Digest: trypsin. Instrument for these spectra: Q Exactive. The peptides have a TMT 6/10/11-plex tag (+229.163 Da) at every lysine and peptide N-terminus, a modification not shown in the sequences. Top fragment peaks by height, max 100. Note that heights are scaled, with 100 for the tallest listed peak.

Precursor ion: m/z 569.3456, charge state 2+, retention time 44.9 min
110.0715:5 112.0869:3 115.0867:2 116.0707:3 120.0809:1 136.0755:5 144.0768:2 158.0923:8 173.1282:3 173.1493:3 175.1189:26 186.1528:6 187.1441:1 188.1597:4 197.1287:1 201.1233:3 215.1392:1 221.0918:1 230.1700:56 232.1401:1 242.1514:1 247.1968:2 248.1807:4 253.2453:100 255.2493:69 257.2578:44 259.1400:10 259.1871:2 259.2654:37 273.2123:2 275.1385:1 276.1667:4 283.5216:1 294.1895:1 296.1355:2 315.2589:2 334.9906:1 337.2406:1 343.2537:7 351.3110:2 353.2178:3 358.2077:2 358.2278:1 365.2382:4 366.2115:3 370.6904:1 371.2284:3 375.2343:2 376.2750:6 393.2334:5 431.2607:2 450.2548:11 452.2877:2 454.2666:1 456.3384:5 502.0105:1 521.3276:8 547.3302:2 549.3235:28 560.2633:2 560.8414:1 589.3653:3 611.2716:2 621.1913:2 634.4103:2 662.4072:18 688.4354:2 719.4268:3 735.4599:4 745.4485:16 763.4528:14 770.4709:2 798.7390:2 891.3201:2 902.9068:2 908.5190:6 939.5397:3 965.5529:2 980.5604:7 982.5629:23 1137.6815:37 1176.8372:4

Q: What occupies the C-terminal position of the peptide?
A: Arginine, i.e. R.

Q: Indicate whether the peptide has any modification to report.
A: Nope.

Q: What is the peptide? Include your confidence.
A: {"YGVLTVTR": "99%"}

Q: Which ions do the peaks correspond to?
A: [(230.1700, "whole tag"), (1137.6815, "parent"), (549.3235, "b3"), (175.1189, "y1"), (662.4072, "b4"), (763.4528, "b5"), (450.2548, "b2"), (259.1400, "y2-17"), (158.0923, "y1-17"), (521.3276, "a3"), (393.2334, "b1"), (136.0755, "Imm-Y"), (735.4599, "a5"), (276.1667, "y2"), (365.2382, "a1"), (371.2284, "internal GVLT"), (589.3653, "y5"), (112.0869, "Imm-R-17"), (358.2077, "y3-17"), (375.2343, "y3"), (634.4103, "a4"), (688.4354, "y6")]

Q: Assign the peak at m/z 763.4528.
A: The ion observed at m/z 763.4528 is b5. It represents the first 5 residues (YGVLT), charge 1+.

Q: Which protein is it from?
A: tripeptidyl-peptidase II (KIW84_012936, A0A9D5BIU3, Pisum sativum), residues 1267 to 1274.

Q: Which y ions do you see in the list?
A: y1, y2, y3, y5 and y6.